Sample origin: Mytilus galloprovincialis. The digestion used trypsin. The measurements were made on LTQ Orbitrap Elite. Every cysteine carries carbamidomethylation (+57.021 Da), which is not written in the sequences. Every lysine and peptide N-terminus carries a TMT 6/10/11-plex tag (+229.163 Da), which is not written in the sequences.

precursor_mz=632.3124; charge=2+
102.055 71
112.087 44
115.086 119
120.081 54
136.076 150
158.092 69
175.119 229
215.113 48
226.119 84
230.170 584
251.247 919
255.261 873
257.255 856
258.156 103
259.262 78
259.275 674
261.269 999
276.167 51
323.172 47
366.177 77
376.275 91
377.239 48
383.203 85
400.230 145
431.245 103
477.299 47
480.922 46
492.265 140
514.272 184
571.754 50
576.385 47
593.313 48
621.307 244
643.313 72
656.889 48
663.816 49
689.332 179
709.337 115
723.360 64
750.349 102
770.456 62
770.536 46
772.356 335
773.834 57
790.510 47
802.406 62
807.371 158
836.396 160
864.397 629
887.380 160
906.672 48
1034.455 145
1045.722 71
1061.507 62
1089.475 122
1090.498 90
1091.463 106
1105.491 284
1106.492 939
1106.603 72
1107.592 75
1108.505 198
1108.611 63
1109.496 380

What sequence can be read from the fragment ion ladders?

The precursor at m/z 632.3124, charge 2+, has a neutral mass of 1262.610 Da.

The y series goes from the C-terminus, and its starting value is water plus a proton (19.018):
y1 175.119: +156.101 = R
y3 400.230: +225.111 = a gap (could be P + Q, in either order)
y? 514.272: +114.042 = a mass that would fit N, or G + G
y? 643.313: +129.041 = E
y? 772.356: +129.043 = E
y? 887.380: +115.024 = D
Taking the last y ion from MH+ leaves 376.24 = F with the terminal +229.16

b series, reading in from the N-terminus, initial value a proton (1.007):
b1 377.239: +376.232 = F with the terminal +229.16
b2 492.265: +115.026 = D
b3 621.307: +129.042 = E
b4 750.349: +129.042 = E
b5 807.371: +57.022 = G
b6 864.397: +57.026 = G
Mass difference, last b ion to MH+ minus H2O: 381.21 = residues left unassigned

Partial sequence: FDEEGG[225.111]R.

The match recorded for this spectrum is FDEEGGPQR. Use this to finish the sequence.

Gap 225.111 -> PQ (225.111)
Total: 1262.609 Da calculated, 1262.610 Da from the precursor.

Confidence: near certain, 99%
Assignments:
immonium E 102.06
immonium R-NH3 112.09
immonium F 120.08
y(1)-NH3 158.09
y(1) 175.12
tag ion 230.17
b(1) 377.24
y(3)-NH3 383.20
y(3) 400.23
b(2) 492.27
y(5) 514.27
a(3) 593.31
b(3) 621.31
y(6) 643.31
b(4) 750.35
y(7) 772.36
b(5) 807.37
a(6) 836.40
b(6) 864.40
y(8) 887.38